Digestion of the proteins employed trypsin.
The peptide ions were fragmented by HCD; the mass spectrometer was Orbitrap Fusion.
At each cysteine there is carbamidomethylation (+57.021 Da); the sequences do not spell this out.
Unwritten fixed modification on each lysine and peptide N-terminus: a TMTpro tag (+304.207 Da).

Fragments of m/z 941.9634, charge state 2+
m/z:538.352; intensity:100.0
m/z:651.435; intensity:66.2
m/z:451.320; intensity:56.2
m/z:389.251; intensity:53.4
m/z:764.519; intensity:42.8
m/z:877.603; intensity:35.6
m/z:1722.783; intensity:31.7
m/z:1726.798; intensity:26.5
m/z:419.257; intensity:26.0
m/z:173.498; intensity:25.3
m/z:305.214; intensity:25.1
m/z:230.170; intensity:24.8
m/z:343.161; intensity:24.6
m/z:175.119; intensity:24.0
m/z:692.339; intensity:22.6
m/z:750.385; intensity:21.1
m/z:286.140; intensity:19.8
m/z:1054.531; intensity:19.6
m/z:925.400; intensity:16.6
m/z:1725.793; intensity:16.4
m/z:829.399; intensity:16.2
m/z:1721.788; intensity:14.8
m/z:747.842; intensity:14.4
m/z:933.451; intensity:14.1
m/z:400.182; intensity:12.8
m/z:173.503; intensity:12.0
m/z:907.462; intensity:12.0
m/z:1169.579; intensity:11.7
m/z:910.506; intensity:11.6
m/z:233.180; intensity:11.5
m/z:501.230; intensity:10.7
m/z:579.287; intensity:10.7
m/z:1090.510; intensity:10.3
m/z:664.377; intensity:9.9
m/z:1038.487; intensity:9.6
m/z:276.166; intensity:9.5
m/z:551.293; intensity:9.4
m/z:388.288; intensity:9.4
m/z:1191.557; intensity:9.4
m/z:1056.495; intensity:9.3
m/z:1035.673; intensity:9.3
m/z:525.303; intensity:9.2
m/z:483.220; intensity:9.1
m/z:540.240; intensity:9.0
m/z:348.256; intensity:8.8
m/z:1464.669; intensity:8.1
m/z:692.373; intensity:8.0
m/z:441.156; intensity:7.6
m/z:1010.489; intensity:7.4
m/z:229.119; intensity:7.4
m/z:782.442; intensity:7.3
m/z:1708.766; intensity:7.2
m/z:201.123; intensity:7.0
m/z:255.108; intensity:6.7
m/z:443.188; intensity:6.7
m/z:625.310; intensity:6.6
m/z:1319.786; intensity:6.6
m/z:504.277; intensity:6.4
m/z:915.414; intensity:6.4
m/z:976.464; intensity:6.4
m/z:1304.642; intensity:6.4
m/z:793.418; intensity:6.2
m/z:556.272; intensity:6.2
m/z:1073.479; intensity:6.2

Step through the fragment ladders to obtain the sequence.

Precursor record: m/z 941.9634 | charge 2+ | neutral mass 1881.912 Da.

The y series is read from the C-terminus and starts from water plus a proton (19.018):
y1 175.119: +156.101 = R
y2 276.166: +101.047 = T
y3 389.251: +113.085 = L/I
y4 504.277: +115.026 = D
y6 692.339: +188.062 = a gap that could be G + M, or S + T
y7 829.399: +137.060 = H
y8 976.464: +147.065 = F
y9 1090.510: +114.046 = N
y10 1191.557: +101.047 = T
y11 1304.642: +113.085 = L/I
y12 1464.669: +160.027 = C(+57.02)
How far from the last y ion to MH+? 418.25 = N with the terminal +304.21

b-ion series, N-terminus onward, starting at 1.007 (a proton):
b1 419.257: +418.250 = N with the terminal +304.21
b2 579.287: +160.030 = C(+57.02)
b3 692.373: +113.086 = L/I
b4 793.418: +101.045 = T
b5 907.462: +114.044 = N
b6 1054.531: +147.069 = F

From these steps alone: NCLTNFH[gap 188.062]DLTR. L is written for L/I.

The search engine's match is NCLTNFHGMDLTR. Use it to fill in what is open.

GM weighs 188.062, for the gap of 188.062.
The whole peptide comes to 1881.915 Da, against 1881.912 measured.

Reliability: confident, 99%
Assigned peaks: 175.119 [y1], 276.166 [y2], 305.214 [intact tag], 389.251 [y3], 419.257 [b1], 441.156 [internal HGMD], 504.277 [y4], 551.293 [a2], 579.287 [b2], 664.377 [a3], 692.339 [y6], 692.373 [b3], 747.842 [b10^2+], 793.418 [b4], 829.399 [y7], 907.462 [b5], 933.451 [parent-17^2+], 976.464 [y8], 1054.531 [b6], 1073.479 [y9-17], 1090.510 [y9], 1191.557 [y10], 1304.642 [y11], 1464.669 [y12]